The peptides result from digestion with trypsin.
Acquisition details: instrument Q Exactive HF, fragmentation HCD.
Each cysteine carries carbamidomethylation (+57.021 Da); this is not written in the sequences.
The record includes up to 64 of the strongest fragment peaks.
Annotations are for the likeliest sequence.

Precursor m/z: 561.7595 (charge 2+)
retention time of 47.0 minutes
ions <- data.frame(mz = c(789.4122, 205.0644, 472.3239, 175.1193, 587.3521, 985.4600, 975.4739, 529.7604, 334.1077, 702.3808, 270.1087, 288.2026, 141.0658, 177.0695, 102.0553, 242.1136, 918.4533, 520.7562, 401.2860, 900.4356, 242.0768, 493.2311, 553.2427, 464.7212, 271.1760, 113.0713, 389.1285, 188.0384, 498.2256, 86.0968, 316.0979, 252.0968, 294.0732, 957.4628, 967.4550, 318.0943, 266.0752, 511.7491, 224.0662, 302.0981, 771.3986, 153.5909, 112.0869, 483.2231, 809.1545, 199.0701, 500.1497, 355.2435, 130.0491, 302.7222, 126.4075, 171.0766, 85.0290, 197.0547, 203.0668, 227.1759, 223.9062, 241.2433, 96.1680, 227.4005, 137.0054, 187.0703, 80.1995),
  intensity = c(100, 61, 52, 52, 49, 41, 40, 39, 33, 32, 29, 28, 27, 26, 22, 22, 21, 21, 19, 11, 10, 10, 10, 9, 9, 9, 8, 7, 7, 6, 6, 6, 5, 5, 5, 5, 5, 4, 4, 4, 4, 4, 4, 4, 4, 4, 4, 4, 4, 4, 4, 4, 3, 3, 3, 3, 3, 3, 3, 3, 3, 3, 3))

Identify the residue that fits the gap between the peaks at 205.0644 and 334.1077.
That is a gap of 129.0433, so it matches glutamate (E) (residue mass 129.0426).

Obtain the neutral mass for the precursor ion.
Mass (neutral) 1121.504 Da, computed as (m/z − 1.00728) × 2.

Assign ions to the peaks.
175.1193 = y1, 288.2026 = y2, 401.2860 = y3, 472.3239 = y4, 587.3521 = y5, 702.3808 = y6, 789.4122 = y7, 918.4533 = y8, 975.4739 = y9, 205.0644 = b2, 334.1077 = b3, 271.1760 = y2-NH3, 771.3986 = y7-H2O, 900.4356 = y8-H2O, 957.4628 = y9-H2O, 141.0658 = b2-CH4SO, 270.1087 = b3-CH4SO, 316.0979 = b3-H2O, 177.0695 = a2, 529.7604 = precursor-CH4SO 2+, 553.2427 = precursor-NH3 2+, 187.0703 = internal GE, 203.0668 = internal SD, 227.1759 = internal IL, 302.0981 = internal DDA, 318.0943 = internal SDD, 389.1285 = internal GESD, 86.0968 = imm(L/I), 102.0553 = imm(E), 112.0869 = imm(R-NH3)

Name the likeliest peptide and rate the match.
* M[Oxidation]GESDDAILR [0.99]

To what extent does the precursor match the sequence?
The m/z calculates to 561.7584, so the error is +1.9 ppm.